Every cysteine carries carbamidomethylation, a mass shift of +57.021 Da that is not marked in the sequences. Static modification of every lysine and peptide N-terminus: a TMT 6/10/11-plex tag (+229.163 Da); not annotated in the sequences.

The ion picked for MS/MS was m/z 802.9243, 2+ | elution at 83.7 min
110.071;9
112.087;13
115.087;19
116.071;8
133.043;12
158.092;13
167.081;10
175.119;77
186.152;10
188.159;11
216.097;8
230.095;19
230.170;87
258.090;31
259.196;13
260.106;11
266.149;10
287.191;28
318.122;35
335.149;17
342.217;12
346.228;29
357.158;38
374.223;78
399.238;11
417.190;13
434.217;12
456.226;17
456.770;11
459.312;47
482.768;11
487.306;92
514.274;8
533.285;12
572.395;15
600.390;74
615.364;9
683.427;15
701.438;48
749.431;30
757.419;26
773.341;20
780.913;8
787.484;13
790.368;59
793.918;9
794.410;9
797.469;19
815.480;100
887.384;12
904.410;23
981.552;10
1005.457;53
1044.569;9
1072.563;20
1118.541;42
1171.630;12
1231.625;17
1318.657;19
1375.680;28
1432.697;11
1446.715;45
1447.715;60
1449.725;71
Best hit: GSIITNPCVVCR, probability 0.99
Precursor error: -2.3 ppm; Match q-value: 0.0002; Source protein: DnaJ homolog subfamily A member 3, mitochondrial (Dnaja3, Q99M87); Residues: 282-293
Peak assignments: {"y1": 175.119, "y2": 335.149, "y3": 434.217, "y4": 533.285, "y6": 790.368, "y7": 904.410, "y8": 1005.457, "y9": 1118.541, "y10": 1231.625, "y11": 1318.657, "b1": 287.191, "b2": 374.223, "b3": 487.306, "b4": 600.390, "b5": 701.438, "b6": 815.480, "b8": 1072.563, "b9": 1171.630, "y1-NH3": 158.092, "y2-NH3": 318.122, "y3-NH3": 417.190, "y6-NH3": 773.341, "y7-NH3": 887.384, "b5-H2O": 683.427, "b6-H2O": 797.469, "a1": 259.196, "a2": 346.228, "a3": 459.312, "a4": 572.395, "a6": 787.484, "a8": 1044.569, "parent-H2O++": 793.918, "parent-NH3++": 794.410, "internal TN": 216.097, "internal PC-CO": 230.095, "internal PC": 258.090, "internal CV": 260.106, "internal PCV": 357.158, "internal PCVV": 456.226, "imm(R-NH3)": 112.087, "imm(C(cam))": 133.043, "intact tag": 230.170}

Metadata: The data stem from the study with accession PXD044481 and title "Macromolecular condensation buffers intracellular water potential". In terms of species, the sample is from Mus musculus. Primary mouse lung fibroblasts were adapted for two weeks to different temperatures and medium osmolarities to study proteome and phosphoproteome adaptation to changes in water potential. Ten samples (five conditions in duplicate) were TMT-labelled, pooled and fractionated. Digest: trypsin. The fragmentation method was HCD, and the measurements were made on Q Exactive.